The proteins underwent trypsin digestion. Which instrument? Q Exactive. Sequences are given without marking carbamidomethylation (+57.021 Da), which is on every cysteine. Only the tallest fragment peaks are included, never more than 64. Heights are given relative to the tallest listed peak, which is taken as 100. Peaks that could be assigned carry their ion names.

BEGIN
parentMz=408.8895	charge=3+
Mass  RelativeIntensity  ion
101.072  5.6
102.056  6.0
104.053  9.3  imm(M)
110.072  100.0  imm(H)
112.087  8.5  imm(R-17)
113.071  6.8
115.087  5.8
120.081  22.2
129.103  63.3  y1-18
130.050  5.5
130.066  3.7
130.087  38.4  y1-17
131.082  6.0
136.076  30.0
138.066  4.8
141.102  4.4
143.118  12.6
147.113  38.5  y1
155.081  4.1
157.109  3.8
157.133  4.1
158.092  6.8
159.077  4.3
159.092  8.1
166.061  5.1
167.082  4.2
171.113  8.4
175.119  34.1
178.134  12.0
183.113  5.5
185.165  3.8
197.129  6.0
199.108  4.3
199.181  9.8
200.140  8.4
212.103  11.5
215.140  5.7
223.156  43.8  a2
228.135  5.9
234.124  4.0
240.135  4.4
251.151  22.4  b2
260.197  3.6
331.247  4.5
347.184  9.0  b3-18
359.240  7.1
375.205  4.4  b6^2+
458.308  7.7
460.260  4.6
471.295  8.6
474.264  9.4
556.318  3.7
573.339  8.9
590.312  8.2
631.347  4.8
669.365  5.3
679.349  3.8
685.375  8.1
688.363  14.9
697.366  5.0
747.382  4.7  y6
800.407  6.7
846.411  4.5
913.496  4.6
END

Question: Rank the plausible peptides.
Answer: HINIDRPTMK
Match probability: 99%